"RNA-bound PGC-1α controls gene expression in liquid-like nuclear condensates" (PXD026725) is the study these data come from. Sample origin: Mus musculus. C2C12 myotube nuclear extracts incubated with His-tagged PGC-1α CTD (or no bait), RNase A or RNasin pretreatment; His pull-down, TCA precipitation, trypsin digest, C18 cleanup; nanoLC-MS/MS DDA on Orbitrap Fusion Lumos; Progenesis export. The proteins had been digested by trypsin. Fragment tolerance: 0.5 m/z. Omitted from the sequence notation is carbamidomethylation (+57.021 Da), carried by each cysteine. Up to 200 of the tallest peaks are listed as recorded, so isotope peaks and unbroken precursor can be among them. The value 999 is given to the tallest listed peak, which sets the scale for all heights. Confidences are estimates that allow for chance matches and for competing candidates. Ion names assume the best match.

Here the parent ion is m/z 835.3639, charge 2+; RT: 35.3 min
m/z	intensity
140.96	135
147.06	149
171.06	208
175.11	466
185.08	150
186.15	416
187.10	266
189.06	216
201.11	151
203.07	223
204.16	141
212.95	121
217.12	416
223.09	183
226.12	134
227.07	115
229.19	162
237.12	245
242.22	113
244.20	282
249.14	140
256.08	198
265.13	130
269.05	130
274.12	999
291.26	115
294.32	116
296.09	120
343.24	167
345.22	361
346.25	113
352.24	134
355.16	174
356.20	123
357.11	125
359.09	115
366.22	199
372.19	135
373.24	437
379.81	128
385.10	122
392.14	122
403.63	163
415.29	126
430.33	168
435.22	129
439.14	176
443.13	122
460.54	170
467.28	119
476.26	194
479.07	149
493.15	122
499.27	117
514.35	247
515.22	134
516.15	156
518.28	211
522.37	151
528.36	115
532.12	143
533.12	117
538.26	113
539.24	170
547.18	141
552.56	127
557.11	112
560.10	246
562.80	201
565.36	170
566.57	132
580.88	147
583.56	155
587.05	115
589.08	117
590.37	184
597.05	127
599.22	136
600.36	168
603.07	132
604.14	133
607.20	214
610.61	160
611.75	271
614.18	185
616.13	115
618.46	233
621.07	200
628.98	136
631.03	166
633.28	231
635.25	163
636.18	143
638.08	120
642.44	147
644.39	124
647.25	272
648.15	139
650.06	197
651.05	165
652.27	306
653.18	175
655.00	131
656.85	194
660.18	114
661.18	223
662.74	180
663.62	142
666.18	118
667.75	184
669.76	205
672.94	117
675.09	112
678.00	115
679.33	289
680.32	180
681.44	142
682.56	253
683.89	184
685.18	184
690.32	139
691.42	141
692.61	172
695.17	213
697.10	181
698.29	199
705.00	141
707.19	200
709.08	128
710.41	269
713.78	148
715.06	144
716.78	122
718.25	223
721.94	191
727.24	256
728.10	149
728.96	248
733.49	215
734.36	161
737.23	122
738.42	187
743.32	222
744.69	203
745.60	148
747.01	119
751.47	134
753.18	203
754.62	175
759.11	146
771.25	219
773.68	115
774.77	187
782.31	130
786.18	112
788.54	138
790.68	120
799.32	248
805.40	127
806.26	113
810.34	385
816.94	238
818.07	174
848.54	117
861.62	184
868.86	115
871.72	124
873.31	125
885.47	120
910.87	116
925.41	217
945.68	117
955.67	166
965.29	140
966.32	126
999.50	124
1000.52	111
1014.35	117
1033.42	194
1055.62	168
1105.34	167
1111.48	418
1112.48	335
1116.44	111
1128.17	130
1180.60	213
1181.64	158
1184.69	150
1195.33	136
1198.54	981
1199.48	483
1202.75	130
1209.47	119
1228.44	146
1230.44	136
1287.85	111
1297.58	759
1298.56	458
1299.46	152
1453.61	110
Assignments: y1 175.11, a2 189.06, b2 217.12, b3-18 256.08, b3 274.12, a4 345.22, b4-18 355.16, b4 373.24, y4 518.28, y5 647.25, y5 M+1 648.15, y6 810.34, y7 925.41, y9 1111.48, y9 M+1 1112.48, y10 1198.54, y10 M+1 1199.48, y11 1297.58, y11 M+1 1298.56, y13 1453.61
Proposed peptide: SEGVVSGEDYEEVDR 99%
Modifications: none
Precursor error: +1.1 ppm
Share of listed intensity explained: 22%
Bonds covered: 10 of 14
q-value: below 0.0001
Source protein: E3 ubiquitin-protein ligase ZNF598 (Znf598, Q80YR4)
Protein positions: 295-309
Taxon: Mus musculus
Neutral mass: 1668.713 Da
Residues whose order the peaks leave open: S1-E2, G7-E8, E12-D14